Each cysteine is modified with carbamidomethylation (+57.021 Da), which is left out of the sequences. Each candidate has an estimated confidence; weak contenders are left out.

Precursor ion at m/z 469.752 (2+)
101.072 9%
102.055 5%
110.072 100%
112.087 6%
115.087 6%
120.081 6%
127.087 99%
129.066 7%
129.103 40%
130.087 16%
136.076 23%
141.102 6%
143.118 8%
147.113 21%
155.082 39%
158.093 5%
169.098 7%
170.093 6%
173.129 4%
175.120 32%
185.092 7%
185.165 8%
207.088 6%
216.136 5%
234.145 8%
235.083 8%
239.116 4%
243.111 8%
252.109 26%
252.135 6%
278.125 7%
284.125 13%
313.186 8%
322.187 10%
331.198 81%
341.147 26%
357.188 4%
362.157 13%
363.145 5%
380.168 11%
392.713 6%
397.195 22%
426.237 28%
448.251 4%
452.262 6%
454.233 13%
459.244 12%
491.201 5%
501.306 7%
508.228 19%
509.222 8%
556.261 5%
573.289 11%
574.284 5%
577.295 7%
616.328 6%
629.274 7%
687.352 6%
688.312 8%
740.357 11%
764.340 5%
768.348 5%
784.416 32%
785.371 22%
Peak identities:
147.113  y1
234.145  y2
331.198  y3
501.306  y5
616.328  y6
784.416  y8
392.713  y8 2+
155.082  b2
252.135  b3
129.103  y1-H2O
130.087  y1-NH3
216.136  y2-H2O
313.186  y3-H2O
687.352  b8-H2O
127.087  a2
284.125  int. PAD
341.147  int. PADG
454.233  int. PADGI
Suggested sequence: GPPADGIPSK 99%
Calculated monoisotopic mass: 937.4869 Da; Backbone bonds with an ion: 7 of 9; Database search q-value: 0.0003; Protein match: Grp1p (NCU07735, Q7S8Q6); Protein positions: 219-228; Order not shown by the fragments: G1-P2, G6-I7

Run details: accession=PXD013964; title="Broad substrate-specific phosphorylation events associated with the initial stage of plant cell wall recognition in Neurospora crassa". The origin of the sample is Neurospora crassa. Experimental condition: strain: FGSC 2489; genotype: wild type; medium: Vogel's salts, pre-grown on 2% sucrose; treatment: D-xylose; dose: 2 mM; time: 2 minute. Protease: trypsin. Data were collected on Q Exactive.